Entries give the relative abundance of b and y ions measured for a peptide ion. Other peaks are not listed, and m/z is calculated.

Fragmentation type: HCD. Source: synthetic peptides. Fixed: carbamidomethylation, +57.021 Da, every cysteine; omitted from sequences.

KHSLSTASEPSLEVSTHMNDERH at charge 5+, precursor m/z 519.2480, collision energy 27
156.077/2 [y1+]
221.114/1 [y3++]
327.682/1 [b6++]
363.201/1 [b7++]
406.717/1 [b8++]
409.184/1 [y10+++]
441.220/1 [y3+]
469.698/1 [y7++]
471.238/5 [b9++]
489.893/1 [y12+++]
518.904/100 [y13+++]
519.764/3 [b10++]
520.222/1 [y8++]
551.255/5 [y14+++]
553.309/1 [b5+]
556.247/1 [y4+]
563.280/5 [b11++]
563.738/5 [y9++]
613.273/8 [y10++]
619.822/1 [b12++]
670.290/1 [y5+]
677.794/7 [y11++]
684.344/2 [b13++]
725.394/1 [b7+]
734.336/3 [y12++]
777.852/2 [y13++]
801.331/1 [y6+]
812.426/1 [b8+]
826.378/1 [y14++]
941.469/2 [b9+]

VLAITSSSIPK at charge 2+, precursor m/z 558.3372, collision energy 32
147.113/19 [y1+]
213.160/99 [b2+]
244.166/70 [y2+]
284.197/61 [b3+]
357.250/6 [y3+]
360.200/1 [y7++]
397.281/4 [b4+]
416.742/2 [y8++]
444.282/5 [y4+]
498.329/2 [b5+]
508.803/1 [y10++]
531.314/12 [y5+]
618.346/25 [y6+]
719.393/70 [y7+]
832.477/39 [y8+]
903.515/100 [y9+]
1016.599/10 [y10+]

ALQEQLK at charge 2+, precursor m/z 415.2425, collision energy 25
147.113/7 [y1+]
185.128/33 [b2+]
260.197/6 [y2+]
313.187/4 [b3+]
323.182/11 [y5++]
379.724/16 [y6++]
388.255/5 [y3+]
442.230/1 [b4+]
517.298/28 [y4+]
570.288/1 [b5+]
645.357/100 [y5+]
683.372/1 [b6+]
758.441/5 [y6+]